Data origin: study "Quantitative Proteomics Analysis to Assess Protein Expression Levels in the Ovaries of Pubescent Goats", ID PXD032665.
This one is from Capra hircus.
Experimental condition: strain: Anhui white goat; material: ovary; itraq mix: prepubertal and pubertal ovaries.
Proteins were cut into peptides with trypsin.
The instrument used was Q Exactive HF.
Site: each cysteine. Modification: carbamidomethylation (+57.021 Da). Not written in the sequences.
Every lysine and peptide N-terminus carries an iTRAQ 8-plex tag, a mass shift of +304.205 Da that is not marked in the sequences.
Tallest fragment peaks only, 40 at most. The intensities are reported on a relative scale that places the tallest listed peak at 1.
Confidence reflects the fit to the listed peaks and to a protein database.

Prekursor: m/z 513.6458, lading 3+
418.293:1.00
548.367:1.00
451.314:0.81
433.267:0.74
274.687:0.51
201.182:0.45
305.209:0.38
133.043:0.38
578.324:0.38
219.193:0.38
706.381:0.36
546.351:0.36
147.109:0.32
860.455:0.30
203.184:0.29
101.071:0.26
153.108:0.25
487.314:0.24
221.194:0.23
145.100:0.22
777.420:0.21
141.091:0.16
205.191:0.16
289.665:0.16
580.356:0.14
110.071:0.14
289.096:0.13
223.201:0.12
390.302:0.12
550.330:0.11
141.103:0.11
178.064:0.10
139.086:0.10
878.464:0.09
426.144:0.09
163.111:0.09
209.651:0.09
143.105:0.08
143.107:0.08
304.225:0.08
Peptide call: LCQATLPK
Certainty: high, 99%
Runners-up: none close
Modified residues: only the fixed ones
Molecular formula: C54[13C]14H119N17[15N]2O18S
Matched intensity: 54%
Cleavages seen: 7 of 7
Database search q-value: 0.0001
From protein: Complement factor properdin (CFP, A0A452FGS4)
Protein's organism: Capra hircus
Residues the ladder does not order: none
Fragment assignments:
Q immonium 101.071
C(cam) immonium 133.043
y2++ 274.687
int CQ 289.096
tag ion 305.209
a1 390.302
b1 418.293
y1 451.314
y2 548.367
a2 550.330
b2 578.324
b3 706.381
b4 777.420
b5-H2O 860.455
b5 878.464